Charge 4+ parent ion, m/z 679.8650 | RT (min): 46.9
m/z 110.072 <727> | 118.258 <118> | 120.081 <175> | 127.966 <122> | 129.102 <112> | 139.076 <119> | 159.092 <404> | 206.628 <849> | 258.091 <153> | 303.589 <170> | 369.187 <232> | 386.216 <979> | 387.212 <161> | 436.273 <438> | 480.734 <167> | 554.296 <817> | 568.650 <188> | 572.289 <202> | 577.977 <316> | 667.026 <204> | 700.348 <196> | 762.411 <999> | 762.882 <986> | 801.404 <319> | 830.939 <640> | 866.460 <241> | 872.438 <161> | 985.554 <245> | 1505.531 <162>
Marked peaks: 386.22 -> y4, 572.29 -> y5, 700.35 -> y7, 801.40 -> y8, 872.44 -> y9, 762.41 -> b13^2, 830.94 -> b14^2, 554.30 -> b14^3, 866.46 -> b15^2, 577.98 -> b15^3, 369.19 -> y4-17, 110.07 -> immonium H, 159.09 -> immonium W
Rank 1: NSIRPDVLTERIEHALATGAWPGGR
Estimated confidence: 0.90
Molecular formula: C118H190N38O36 | Monoisotopic mass: 2715.4205 Da | Matched intensity: 59% | Protein match: DNA-directed RNA polymerase subunit beta (PF1564, Q8U0M3)

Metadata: Origin (species): Pyrococcus furiosus. His-tag pulldown on MagneHis beads from lysed cells, acetone precipitation, SDS-PAGE with 23 gel slices, in-gel trypsin digestion, C18 nanoLC, Q Exactive HF DDA Top30; Mascot-merged results per lane. Cleaved with trypsin. Tandem mass spectra were obtained on Q Exactive HF.